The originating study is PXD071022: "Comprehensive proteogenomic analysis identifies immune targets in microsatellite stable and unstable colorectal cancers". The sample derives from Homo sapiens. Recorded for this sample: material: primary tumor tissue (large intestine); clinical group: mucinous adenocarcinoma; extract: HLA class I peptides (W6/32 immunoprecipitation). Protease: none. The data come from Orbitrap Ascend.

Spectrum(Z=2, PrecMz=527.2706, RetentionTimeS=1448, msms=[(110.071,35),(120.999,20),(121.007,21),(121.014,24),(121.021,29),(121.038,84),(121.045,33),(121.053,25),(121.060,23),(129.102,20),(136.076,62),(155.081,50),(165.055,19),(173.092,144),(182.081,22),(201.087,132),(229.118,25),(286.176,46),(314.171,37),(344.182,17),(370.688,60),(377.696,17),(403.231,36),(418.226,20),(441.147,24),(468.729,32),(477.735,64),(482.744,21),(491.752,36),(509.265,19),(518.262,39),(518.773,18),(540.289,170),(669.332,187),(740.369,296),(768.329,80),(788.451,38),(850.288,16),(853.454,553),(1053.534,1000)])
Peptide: AELAEHREV
P(correct): 99%
Molecular formula: C44H72N14O16 | Precursor mass error: +1.5 ppm
Fragment matches: y3 403.231; y4 540.289; y5 669.332; y6 740.369; y6 2+ 370.688; y7 853.454; y8 2+ 491.752; b2 201.087; b3 314.171; b8 2+ 468.729; y2-H2O 229.118; y7-H2O 2+ 418.226; y8-H2O 2+ 482.744; a2 173.092; a3 286.176; precursor-H2O 2+ 518.262; precursor 1053.534; immonium H 110.071